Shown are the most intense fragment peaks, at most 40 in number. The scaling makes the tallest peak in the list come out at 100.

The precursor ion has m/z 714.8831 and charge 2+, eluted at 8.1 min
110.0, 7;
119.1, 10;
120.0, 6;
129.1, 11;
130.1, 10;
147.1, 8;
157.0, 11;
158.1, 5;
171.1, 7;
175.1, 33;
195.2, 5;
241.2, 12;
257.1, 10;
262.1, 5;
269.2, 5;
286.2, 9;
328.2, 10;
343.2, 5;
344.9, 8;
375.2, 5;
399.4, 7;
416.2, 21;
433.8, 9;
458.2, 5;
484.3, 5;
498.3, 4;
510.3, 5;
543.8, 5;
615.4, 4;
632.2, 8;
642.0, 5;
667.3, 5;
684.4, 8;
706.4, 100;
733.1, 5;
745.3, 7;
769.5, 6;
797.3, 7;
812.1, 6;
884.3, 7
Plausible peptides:
  REGPPFISEAAVR [confident, 99%]
Formula: C63H101N19O19; Precursor error: -0.3 ppm; Intensity explained: 44%; Cleavages seen: 8 of 12; Measured neutral mass: 1427.752 Da; Order not fixed by the main ion series: R1-E2, P4-F6, A11-V12
Ion assignments: 129.1 a1 | 157.0 y1-H2O | 175.1 y1 | 257.1 y2-NH3 | 269.2 b2-NH3 | 286.2 b2 | 328.2 y3-NH3 | 343.2 b3 | 344.9 y3 | 416.2 y4 | 433.8 b8-H2O(2+) | 543.8 y10(2+) | 632.2 y6 | 667.3 b6-NH3 | 684.4 b6 | 745.3 y7 | 797.3 b7 | 884.3 b8

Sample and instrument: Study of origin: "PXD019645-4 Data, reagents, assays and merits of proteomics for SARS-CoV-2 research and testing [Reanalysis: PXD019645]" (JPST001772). Spectral libraries for DIA and PRM assays of viral proteins were also generated. The proteins were cleaved with trypsin. Acquired on Orbitrap Fusion Lumos. Fragment masses are of low resolution, good to about 0.5 m/z.